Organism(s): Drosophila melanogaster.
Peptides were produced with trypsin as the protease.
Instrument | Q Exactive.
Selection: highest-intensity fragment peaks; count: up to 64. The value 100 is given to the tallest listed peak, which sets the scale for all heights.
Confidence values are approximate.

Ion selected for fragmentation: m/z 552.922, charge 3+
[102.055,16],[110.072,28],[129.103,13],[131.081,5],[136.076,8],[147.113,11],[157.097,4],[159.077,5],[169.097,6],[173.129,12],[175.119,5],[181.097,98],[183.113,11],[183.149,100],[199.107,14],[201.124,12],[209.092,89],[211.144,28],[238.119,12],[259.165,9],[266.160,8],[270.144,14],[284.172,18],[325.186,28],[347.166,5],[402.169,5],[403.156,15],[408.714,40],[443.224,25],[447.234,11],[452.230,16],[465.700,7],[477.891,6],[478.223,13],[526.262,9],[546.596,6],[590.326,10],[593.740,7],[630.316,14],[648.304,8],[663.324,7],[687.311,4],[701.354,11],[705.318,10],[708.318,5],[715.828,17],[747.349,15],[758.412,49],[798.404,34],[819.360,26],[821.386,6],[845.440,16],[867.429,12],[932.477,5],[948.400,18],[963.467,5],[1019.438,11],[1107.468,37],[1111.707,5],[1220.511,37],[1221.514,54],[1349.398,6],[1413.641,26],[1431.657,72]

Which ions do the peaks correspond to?
147.113 y1 +K, 284.172 y2 +H, 447.234 y3 +Y, 705.318 y5 +EE, 819.360 y6 +N, 948.400 y7 +E, 1019.438 y8 +A, 1220.511 y10 +NS, 715.828 y12^2 +PI, 129.103 y1-18, 266.160 y2-18, 687.311 y5-18, 465.700 y7-18^2, 209.092 b2-18, 102.055 a1, 199.107 a2, 325.186 internal PIN, 110.072 imm(H), 136.076 imm(Y), 1221.514 y10+i

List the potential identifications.
EPPINSAENEEYHK
Confidence: high, 99%

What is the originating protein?
MIP05510p (CG12973, Q9VP43), residues 491 to 504.

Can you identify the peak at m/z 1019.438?
Identity of m/z 1019.438: y8 - the last 8 residues (AENEEYHK), charge 1+.